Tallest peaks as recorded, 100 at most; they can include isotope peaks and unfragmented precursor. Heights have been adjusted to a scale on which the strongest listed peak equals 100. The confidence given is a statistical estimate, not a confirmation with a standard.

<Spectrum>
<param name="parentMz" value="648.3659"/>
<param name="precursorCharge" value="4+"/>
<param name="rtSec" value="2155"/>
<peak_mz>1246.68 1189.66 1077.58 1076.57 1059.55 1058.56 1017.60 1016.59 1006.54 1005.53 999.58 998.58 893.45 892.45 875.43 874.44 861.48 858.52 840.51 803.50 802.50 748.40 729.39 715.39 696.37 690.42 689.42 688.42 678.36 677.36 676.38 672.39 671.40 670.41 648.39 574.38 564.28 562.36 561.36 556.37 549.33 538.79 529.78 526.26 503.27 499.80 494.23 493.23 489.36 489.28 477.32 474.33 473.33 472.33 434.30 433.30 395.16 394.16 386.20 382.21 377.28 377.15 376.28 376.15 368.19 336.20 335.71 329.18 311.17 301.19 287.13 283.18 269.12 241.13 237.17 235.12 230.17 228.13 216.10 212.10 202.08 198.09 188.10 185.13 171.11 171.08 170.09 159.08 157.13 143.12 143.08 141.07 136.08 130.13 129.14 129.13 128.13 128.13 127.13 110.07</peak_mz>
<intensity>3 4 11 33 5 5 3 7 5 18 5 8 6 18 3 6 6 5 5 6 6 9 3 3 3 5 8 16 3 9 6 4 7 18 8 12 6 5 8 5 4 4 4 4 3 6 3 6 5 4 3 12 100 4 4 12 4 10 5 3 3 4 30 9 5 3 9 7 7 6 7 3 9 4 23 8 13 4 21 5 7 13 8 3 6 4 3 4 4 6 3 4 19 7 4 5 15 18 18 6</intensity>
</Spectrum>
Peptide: NTLPHLSELALGGTAVGTGLNTPK[+229.1629]
Assignment confidence: firm, 99%
Chemical formula: C111[13C]4H193N30[15N]O36 | Monoisotopic mass: 2589.4329 Da | Error: +0.6 ppm | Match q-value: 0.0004 | Source protein: Fumarate hydratase class II (fumC, A0A411DP64) | Measured neutral mass: 2589.434 Da
Identified fragments: 110.07 immonium H; 127.13 tag reporter; 128.13 tag reporter; 128.13 tag reporter; 129.13 tag reporter; 129.14 tag reporter; 130.13 tag reporter; 141.07 GT-H2O internal; 143.12 LG-CO internal; 157.13 LA-CO internal; 159.08 GT internal; 171.11 LG internal; 185.13 LA internal; 188.10 a2; 198.09 b2-H2O; 216.10 b2; 228.13 LN internal; 230.17 whole tag; 235.12 PH internal; 237.17 y2²⁺; 287.13 GGTA internal; 301.19 a3; 311.17 b3-H2O; 329.18 b3; 335.71 y4-H2O²⁺; 376.28 y1; 377.28 y1 isotope; 382.21 b7²⁺; 386.20 TGLN internal; 473.33 y2; 474.33 y2 isotope; 499.80 y8-H2O²⁺; 503.27 b9²⁺; 529.78 b10-H2O²⁺; 538.79 b10²⁺; 549.33 y9-H2O²⁺; 556.37 y3-H2O; 564.28 PHLSE internal; 574.38 y3; 670.41 y4-H2O; 671.40 y4-NH3; 676.38 b6; 677.36 PHLSEL internal; 678.36 PHLSEL internal isotope; 688.42 y4; 689.42 y4 isotope; 690.42 y4 2nd isotope; 729.39 b15-H2O²⁺; 840.51 y6-H2O; 858.52 y6; 874.44 b8-H2O; 875.43 b8-NH3; 892.45 b8; 893.45 b8 isotope; 998.58 y8-H2O; 999.58 y8-H2O isotope; 1005.53 b9; 1006.54 b9 isotope; 1016.59 y8; 1017.60 y8 isotope; 1058.56 b10-H2O; 1059.55 b22²⁺; 1076.57 b10; 1077.58 b10 isotope; 1189.66 b11; 1246.68 b12

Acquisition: The origin of the sample is Chryseobacterium sp. P567. Conditions of this sample: strain: WX1; material: cells; time: 24 h; medium: doxycycline degradation medium. Proteins were subjected to digestion with trypsin. Mass spectrometer: Orbitrap Exploris 480. Fragmentation method: HCD.